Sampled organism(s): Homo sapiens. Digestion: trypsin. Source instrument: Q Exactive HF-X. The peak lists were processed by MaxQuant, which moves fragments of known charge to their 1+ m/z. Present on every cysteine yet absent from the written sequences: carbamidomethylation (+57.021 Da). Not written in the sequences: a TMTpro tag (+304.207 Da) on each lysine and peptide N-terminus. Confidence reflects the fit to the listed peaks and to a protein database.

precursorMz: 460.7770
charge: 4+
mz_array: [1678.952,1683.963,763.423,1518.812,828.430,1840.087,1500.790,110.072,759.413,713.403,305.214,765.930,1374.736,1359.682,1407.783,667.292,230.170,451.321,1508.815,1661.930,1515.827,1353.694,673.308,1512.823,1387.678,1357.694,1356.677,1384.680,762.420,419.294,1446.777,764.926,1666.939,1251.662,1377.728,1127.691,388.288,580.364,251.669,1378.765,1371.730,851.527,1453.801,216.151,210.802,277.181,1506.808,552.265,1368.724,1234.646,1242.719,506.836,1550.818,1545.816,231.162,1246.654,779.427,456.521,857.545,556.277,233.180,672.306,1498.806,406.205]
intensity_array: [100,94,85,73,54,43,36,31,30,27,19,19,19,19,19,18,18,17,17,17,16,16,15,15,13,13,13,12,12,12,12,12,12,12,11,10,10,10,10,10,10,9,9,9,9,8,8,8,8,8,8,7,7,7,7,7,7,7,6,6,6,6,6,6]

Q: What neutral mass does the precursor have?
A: That works out to 1839.079 Da: (m/z − 1.00728) × 4.

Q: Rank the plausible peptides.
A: RHDDKEK
Chance of being right: 99%

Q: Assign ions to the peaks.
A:
- immonium H, 110.072
- b1^2, 231.162
- whole tag, 305.214
- b4-NH3^2, 406.205
- y1, 451.321
- precursor-NH3^4, 456.521
- y3^2, 506.836
- y2, 580.364
- b3, 713.403
- b4, 828.430
- y4, 1127.691
- y5, 1242.719
- precursor, 1840.087